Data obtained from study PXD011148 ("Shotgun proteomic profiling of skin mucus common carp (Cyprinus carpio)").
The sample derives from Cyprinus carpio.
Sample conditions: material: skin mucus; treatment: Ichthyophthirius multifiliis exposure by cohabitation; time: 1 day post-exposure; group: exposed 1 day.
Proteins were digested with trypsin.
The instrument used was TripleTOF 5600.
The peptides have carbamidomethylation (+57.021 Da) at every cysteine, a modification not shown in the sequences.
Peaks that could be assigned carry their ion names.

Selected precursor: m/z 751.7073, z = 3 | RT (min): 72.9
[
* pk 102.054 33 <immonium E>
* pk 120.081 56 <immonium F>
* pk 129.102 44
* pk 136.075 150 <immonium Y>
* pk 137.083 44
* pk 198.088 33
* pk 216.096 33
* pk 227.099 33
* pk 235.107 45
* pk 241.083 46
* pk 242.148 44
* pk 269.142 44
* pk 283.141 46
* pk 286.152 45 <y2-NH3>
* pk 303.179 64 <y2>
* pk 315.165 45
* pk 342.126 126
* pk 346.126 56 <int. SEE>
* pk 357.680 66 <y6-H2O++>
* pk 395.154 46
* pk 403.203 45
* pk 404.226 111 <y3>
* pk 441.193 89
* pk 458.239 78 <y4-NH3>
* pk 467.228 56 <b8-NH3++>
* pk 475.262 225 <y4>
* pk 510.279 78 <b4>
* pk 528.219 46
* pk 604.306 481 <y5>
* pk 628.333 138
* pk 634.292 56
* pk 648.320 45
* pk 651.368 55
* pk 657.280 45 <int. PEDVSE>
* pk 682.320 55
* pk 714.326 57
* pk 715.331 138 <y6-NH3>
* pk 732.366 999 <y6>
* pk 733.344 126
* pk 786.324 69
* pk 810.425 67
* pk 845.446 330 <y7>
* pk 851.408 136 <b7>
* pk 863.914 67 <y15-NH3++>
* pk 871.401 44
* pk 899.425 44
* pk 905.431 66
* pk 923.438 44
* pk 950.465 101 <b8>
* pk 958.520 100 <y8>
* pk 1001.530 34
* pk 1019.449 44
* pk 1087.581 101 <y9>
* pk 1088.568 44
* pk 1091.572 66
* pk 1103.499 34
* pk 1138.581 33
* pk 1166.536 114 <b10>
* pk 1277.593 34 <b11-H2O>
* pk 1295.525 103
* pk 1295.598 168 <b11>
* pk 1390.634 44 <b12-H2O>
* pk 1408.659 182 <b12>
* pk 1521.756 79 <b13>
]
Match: AKFYPEDVSEELIQEATQR, probability 98%
Monoisotopic mass: 2252.0961 Da; Bonds covered: 11 of 18; Residues whose order the peaks leave open: A1-Y4, P5-D7, S9-E10, Q18-R19